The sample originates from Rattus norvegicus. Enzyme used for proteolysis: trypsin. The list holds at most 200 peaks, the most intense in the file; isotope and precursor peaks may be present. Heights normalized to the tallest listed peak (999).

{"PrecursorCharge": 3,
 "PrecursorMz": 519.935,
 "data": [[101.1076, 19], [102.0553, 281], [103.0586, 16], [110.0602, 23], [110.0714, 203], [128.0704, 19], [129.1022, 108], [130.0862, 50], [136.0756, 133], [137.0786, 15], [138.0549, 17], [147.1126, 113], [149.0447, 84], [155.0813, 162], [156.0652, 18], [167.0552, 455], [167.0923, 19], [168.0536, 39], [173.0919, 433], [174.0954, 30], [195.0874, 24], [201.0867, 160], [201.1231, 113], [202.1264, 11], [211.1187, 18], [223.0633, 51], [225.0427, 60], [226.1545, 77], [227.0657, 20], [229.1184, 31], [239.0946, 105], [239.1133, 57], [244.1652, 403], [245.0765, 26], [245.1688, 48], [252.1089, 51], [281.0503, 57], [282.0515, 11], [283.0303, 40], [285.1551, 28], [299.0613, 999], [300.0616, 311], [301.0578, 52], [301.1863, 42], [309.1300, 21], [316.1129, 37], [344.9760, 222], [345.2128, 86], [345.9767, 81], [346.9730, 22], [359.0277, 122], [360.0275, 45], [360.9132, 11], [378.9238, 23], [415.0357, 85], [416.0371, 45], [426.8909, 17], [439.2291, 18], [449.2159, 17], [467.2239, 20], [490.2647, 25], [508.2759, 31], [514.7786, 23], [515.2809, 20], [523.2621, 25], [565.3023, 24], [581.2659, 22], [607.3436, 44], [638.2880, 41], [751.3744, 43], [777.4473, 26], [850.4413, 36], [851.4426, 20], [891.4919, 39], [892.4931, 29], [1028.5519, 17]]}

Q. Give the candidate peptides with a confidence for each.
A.
1) AEDITHNGIVYTPK, 0.99

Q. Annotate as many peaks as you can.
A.
- 101.11: Imm-K
- 102.06: Imm-E
- 103.06: Imm-E isotope
- 110.07: Imm-H
- 129.10: y1-H2O
- 130.09: y1-NH3
- 136.08: Imm-Y
- 137.08: Imm-Y isotope
- 147.11: y1
- 173.09: a2
- 174.10: a2 isotope
- 201.09: b2
- 226.15: y2-H2O
- 244.17: y2
- 245.17: y2 isotope
- 285.16: int NGI
- 309.13: int HNG
- 316.11: b3
- 345.21: y3
- 467.22: b9-H2O^2
- 490.26: y4-H2O
- 508.28: y4
- 514.78: y9^2
- 515.28: y9^2 isotope
- 565.30: y10^2
- 607.34: y5
- 777.45: y7
- 891.49: y8
- 892.49: y8 isotope
- 1028.55: y9

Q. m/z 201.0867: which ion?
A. The peak at m/z 201.0867 is the ion b2, which here means the first 2 residues (AE), charge 1+.

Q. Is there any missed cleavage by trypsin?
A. None present.

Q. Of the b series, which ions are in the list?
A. b2 and b3.